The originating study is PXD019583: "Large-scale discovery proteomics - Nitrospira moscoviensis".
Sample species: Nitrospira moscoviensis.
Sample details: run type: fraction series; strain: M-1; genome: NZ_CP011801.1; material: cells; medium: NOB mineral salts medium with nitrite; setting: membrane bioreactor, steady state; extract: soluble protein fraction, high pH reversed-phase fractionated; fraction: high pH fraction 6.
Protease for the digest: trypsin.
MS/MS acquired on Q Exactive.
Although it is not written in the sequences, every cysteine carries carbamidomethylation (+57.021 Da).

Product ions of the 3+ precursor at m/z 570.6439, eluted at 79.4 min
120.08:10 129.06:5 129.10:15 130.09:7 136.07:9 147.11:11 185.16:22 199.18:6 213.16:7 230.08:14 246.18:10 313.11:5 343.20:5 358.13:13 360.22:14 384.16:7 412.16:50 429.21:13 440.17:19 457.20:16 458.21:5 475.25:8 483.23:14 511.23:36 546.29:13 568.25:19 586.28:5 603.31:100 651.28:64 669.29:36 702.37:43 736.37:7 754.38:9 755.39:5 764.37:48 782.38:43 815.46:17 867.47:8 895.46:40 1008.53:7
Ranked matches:
1. [Gln->pyro-Glu]-QYHVGTLILVGADNVK - 0.99
Modifications: cyclisation to pyroglutamate on the N-terminus
Error: -2.9 ppm
Bonds covered: 13 of 15
What each peak is:
mz,ion
603.31,y6
651.28,b6-H2O
412.16,b3
764.37,b7-H2O
782.38,b7
702.37,y7
895.46,b8
669.29,b6
511.23,b4
185.16,internal LV-CO
568.25,b5
815.46,y8
129.10,y1-H2O
483.23,a4
360.22,y3
230.08,internal DN
358.13,internal GADN
546.29,y5
147.11,y1
246.18,y2
136.07,Imm-Y
754.38,a7
475.25,y4
867.47,a8
384.16,a3
213.16,internal LV
130.09,y1-NH3
343.20,y3-NH3
586.28,y6-NH3
129.06,internal GA